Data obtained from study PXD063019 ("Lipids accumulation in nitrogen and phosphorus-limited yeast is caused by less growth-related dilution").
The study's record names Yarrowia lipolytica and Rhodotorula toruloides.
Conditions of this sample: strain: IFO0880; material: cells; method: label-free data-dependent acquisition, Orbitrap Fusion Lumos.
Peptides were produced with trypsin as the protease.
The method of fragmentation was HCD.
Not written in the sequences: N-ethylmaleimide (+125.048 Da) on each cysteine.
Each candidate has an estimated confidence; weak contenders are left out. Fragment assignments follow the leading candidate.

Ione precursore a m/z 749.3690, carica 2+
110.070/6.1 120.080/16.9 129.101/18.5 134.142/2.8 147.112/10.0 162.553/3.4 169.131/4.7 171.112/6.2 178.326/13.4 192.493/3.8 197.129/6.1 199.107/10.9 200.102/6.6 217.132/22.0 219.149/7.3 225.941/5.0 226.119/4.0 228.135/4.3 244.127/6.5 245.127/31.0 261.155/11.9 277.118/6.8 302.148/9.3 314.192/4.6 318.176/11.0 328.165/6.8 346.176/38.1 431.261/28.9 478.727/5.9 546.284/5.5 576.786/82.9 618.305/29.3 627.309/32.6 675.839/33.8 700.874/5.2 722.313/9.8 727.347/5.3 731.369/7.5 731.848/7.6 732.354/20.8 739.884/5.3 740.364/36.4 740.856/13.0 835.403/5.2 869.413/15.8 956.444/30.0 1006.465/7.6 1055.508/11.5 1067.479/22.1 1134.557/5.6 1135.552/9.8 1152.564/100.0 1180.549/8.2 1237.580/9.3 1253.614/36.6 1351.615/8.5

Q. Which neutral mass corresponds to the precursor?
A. In daltons, 1496.723, from (m/z − 1.00728) × 2.

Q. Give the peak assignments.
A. 110.070 -> imm H; 120.080 -> imm F; 129.101 -> y1-H2O; 147.112 -> y1; 169.131 -> internal PV-CO; 171.112 -> internal LG; 197.129 -> internal PV; 199.107 -> internal PT; 217.132 -> a2; 244.127 -> y2-NH3; 245.127 -> b2; 261.155 -> y2; 318.176 -> y3; 328.165 -> b3-H2O; 346.176 -> b3; 431.261 -> y4; 478.727 -> y9^2; 546.284 -> y5; 576.786 -> y11^2; 618.305 -> y12-H2O^2; 627.309 -> y12^2; 675.839 -> y13^2; 732.354 -> y7; 740.364 -> precursor-H2O^2; 740.856 -> precursor-NH3^2; 869.413 -> y8; 956.444 -> y9; 1055.508 -> y10; 1067.479 -> b10; 1134.557 -> y11-H2O; 1135.552 -> y11-NH3; 1152.564 -> y11; 1180.549 -> b11; 1237.580 -> b12; 1253.614 -> y12; 1351.615 -> b13

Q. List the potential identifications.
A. FPTPVSHGEDLGNK 99%

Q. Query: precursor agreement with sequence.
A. Expected m/z 749.3703; deviation -1.7 ppm.

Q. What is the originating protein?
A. Ribosomal protein (AAT19DRAFT_16003, A0A061AI54, Rhodotorula toruloides), residues 136 to 149; it is shared, with other genes numbering 2.

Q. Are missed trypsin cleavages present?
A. Missed cleavages: none.

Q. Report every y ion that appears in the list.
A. y1, y2, y3, y4, y5, y7, y8, y9, y10, y11, y12 and y13.